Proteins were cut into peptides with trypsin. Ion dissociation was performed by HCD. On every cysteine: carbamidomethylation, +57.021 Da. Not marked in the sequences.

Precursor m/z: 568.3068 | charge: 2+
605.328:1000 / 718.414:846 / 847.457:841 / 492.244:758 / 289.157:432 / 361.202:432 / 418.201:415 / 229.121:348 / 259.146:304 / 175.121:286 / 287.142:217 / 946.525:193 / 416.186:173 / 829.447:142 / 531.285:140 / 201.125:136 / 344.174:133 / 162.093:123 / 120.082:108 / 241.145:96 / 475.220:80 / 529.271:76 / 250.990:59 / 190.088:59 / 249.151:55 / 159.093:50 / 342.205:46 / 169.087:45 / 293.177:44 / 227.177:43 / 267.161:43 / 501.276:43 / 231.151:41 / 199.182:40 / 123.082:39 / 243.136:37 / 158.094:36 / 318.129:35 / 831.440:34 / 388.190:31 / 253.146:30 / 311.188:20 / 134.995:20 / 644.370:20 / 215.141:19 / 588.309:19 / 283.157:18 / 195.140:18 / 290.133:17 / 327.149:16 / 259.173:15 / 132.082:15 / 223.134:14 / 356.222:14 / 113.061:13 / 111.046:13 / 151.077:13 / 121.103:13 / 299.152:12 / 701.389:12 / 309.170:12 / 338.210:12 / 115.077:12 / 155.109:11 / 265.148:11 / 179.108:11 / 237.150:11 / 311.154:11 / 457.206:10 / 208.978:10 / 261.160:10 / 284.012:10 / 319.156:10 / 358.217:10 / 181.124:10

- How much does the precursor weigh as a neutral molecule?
  1134.599 Da, the result of (m/z minus 1.00728) times 2.

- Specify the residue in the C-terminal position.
  Arginine, symbol R.

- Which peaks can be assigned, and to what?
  {"y1 +R": 175.121, "y2 +W": 361.202, "y3 +M": 492.244, "y4 +L": 605.328, "y5 +L": 718.414, "y6 +E": 847.457, "y7 +V": 946.525, "b1 +(ac)-F": 190.088, "b2 +V": 289.157, "b3 +E": 418.201, "b4 +L": 531.285, "b5 +L": 644.370, "y1-NH3": 158.094, "y2-NH3": 344.174, "y3-NH3": 475.220, "y5-NH3": 701.389, "y6-H2O": 829.447, "a1": 162.093, "a2": 261.160, "int LL-CO": 199.182, "int VE-CO": 201.125, "int EL-CO": 215.141, "int LL": 227.177, "int VE": 229.121, "int EL": 243.136, "int MW-CO": 290.133, "int MW": 318.129, "int ELL-H2O": 338.210, "int VEL": 342.205, "int ELL": 356.222, "int LLM": 358.217, "immonium F": 120.082, "immonium W": 159.093}

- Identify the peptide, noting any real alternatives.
  1. (ac)-FVELLMWR, almost certain, 99%

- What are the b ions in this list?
  b1, b2, b3, b4 and b5.